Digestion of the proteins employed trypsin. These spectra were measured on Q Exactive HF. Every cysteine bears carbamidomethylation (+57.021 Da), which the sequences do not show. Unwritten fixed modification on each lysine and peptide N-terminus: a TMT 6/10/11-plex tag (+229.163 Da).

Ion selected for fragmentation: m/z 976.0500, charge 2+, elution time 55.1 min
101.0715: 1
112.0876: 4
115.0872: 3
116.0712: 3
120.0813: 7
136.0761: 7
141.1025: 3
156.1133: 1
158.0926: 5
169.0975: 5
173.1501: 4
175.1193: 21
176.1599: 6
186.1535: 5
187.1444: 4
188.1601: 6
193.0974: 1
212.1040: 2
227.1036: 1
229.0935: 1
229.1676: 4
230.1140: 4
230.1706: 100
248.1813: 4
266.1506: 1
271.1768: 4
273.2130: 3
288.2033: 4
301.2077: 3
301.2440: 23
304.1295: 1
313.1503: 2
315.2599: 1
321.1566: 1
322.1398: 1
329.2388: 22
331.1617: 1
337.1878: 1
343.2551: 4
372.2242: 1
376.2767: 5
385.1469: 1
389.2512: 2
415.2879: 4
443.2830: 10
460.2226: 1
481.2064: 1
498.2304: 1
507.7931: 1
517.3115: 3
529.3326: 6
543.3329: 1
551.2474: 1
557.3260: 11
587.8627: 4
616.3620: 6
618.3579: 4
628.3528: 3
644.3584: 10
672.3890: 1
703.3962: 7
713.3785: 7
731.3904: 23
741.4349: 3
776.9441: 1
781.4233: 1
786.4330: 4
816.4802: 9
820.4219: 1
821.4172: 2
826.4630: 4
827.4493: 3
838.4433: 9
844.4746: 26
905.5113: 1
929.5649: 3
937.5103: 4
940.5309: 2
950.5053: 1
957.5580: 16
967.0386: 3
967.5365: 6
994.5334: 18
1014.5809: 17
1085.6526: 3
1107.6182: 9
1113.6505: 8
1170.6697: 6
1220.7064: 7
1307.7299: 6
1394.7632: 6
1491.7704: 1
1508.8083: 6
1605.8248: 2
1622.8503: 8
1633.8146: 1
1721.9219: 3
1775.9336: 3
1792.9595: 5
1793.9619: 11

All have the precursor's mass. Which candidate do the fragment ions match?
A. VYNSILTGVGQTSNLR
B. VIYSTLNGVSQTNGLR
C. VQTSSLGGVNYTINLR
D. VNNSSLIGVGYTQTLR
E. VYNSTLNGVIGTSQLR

(D)

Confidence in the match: near certain, 99%
Explained peaks: 230.17 -> intact tag, 844.47 -> b6, 731.39 -> b5, 301.24 -> a1, 329.24 -> b1, 175.12 -> y1, 994.53 -> y9, 1014.58 -> b8, 957.56 -> b7, 557.33 -> b3, 644.36 -> b4, 443.28 -> b2, 1107.62 -> y10, 816.48 -> a6, 838.44 -> y7, 1113.65 -> b9, 1622.85 -> y15, 1220.71 -> y11, 713.38 -> b5-18, 703.40 -> a5, 136.08 -> imm Y, 1307.73 -> y12, 1394.76 -> y13, 616.36 -> a4, 529.33 -> a3, 1508.81 -> y14, 1170.67 -> b10, 967.54 -> parent-17^2, 158.09 -> y1-17, 230.11 -> internal TQ, 271.18 -> y2-17, 288.20 -> y2, 112.09 -> imm R-17, 826.46 -> b6-18, 618.36 -> y5, 937.51 -> y8, 415.29 -> a2, 967.04 -> parent-18^2, 827.45 -> b6-17, 517.31 -> y4, 929.56 -> a7, 1085.65 -> a9, 389.25 -> y3, 313.15 -> internal TQT-18, 821.42 -> y7-17, 1605.82 -> y15-17, 940.53 -> b7-17, 212.10 -> internal TQ-18, 781.42 -> y6, 101.07 -> imm Q, 322.14 -> internal GYT, 229.09 -> internal NN, 304.13 -> internal GYT-18, 372.22 -> y3-17, 331.16 -> internal TQT, 1491.77 -> y14-17